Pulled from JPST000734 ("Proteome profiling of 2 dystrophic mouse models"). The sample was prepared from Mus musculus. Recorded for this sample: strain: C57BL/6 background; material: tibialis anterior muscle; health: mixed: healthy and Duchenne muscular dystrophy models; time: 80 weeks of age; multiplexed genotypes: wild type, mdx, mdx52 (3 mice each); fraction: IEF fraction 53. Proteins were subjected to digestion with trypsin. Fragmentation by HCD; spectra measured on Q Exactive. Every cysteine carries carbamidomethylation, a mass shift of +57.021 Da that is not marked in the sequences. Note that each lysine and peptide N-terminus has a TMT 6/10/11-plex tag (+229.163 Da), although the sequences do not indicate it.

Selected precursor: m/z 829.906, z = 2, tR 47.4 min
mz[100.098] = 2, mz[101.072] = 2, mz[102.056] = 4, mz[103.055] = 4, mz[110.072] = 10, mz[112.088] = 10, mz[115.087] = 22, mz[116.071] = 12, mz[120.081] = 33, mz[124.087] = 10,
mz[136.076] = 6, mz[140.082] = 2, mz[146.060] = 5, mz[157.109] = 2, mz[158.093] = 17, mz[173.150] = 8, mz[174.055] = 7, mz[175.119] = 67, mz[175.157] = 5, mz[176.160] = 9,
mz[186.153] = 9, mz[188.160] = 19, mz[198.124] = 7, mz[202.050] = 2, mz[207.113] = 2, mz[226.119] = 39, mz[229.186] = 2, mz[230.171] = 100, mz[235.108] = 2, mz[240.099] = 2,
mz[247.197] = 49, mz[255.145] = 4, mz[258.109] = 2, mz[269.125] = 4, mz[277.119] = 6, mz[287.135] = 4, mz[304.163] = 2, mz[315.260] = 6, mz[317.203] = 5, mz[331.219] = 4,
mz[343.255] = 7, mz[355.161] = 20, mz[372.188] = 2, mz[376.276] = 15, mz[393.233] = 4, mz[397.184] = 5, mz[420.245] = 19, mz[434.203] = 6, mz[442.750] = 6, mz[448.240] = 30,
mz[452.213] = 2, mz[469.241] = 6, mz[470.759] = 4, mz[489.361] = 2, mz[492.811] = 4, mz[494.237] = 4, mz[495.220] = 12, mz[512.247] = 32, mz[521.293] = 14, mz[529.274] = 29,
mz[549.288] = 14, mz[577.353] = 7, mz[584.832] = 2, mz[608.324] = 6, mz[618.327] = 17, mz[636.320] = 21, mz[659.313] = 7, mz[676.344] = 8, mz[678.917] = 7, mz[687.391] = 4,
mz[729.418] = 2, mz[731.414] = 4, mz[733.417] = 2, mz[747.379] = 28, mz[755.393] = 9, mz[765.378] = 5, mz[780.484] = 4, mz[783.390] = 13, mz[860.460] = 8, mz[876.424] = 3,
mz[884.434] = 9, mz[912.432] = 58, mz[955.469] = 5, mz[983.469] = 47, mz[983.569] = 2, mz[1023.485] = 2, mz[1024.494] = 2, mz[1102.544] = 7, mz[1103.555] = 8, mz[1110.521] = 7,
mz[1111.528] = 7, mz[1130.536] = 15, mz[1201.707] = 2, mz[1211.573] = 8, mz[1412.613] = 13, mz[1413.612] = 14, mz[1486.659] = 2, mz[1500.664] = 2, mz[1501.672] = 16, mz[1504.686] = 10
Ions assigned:
y(1)	175.119
y(2)	304.163
y(4)	529.274
y(5)	676.344
y(6)	747.379
y(7)	876.424
y(8)	1023.485
y(8)(2+)	512.247
y(9)	1110.521
y(10)	1211.573
b(1)	448.240
b(2)	549.288
b(3)	636.320
b(4)	783.390
b(5)	912.432
b(6)	983.469
b(7)	1130.536
y(1)-H2O	157.109
y(1)-NH3	158.093
y(2)-NH3	287.135
y(5)-NH3	659.313
b(4)-H2O	765.378
a(1)	420.245
a(2)	521.293
a(3)	608.324
a(4)	755.393
a(5)	884.434
a(6)	955.469
a(7)	1102.544
internal-PQ-CO	198.124
internal-SF-CO	207.113
internal-PQ	226.119
internal-SF	235.108
internal-QE-H2O	240.099
internal-QE	258.109
internal-FE	277.119
internal-PQE	355.161
Imm-Q	101.072
Imm-E	102.056
Imm-R-NH3	112.088
Imm-F	120.081
cleaved tag	230.171
y(8) M+1	1024.494
a(7) M+1	1103.555
y(9) M+1	1111.528
Putative peptide: W(diox)TSFEAFPQER
How sure: 90%
Other candidates: none in contention
Modified residues: dioxidation on W1
Backbone bonds with an ion: 9 of 10
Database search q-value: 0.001
From protein: Kelch-like protein 40 (Klhl40, Q9D783)
Residues: 537-547
Species: Mus musculus
Observed mass: 1657.797 Da
Order not shown by the fragments: P8-Q9